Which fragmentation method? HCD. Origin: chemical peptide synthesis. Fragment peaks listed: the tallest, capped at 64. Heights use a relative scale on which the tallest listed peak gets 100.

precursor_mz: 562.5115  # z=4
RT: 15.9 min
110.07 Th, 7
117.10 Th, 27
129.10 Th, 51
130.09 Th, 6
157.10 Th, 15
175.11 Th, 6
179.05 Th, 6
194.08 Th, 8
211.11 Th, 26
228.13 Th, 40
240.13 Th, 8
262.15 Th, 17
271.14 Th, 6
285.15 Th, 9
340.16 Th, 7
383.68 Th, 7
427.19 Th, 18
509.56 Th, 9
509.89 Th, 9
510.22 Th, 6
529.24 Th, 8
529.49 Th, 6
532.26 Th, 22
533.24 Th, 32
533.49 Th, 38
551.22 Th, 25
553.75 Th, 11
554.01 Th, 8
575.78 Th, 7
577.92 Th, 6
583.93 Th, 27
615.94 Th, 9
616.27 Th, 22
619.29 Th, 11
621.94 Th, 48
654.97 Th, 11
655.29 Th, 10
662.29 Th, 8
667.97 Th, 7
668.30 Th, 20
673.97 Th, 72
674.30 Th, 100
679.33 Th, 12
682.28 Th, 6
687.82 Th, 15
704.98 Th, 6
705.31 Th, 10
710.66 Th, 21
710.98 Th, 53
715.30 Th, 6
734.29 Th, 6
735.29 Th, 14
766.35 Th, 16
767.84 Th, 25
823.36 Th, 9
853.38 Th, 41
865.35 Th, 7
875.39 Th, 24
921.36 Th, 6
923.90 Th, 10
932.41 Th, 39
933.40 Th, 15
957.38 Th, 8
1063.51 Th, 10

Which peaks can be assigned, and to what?
262.15 y2 +SR, 551.22 y4 +C[Carbamidomethyl]E, 679.33 y5 +K, 340.16 y5^2+, 766.35 y6 +S, 383.68 y6^2+, 853.38 y7 +S, 427.19 y7^2+, 1063.51 y9 +PI, 532.26 y9^2+, 575.78 y10^2+ +S, 619.29 y11^2+ +S, 687.82 y12^2+ +H, 767.84 y13^2+ +C[Carbamidomethyl], 875.39 y15^2+ +SQ, 583.93 y15^3+, 932.41 y16^2+ +N, 621.94 y16^3+, 654.97 y17^3+ +V, 673.97 y18^3+ +G, 228.13 b2 +VQ, 285.15 b3 +G, 662.29 y5-17, 823.36 y14-17^2+, 923.90 y16-17^2+, 211.11 b2-17, 129.10 int(GV-28), 157.10 int(GV), 271.14 int(GVN), 110.07 H immonium, 674.30 y18^3+ 13C

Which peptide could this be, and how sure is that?
VQGVNSQC[Carbamidomethyl]HSSPISSKC[Carbamidomethyl]ESR (confidence 0.99)

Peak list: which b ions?
b2 and b3.

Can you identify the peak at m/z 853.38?
m/z 853.38 = y7; the last 7 residues (SSKCESR), charge 1+.

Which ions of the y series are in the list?
y2, y4, y5, y6, y7, y9, y10, y11, y12, y13, y15, y16, y17 and y18.

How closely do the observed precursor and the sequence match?
With a calculated m/z of 562.5115, the error comes to 0.0 ppm.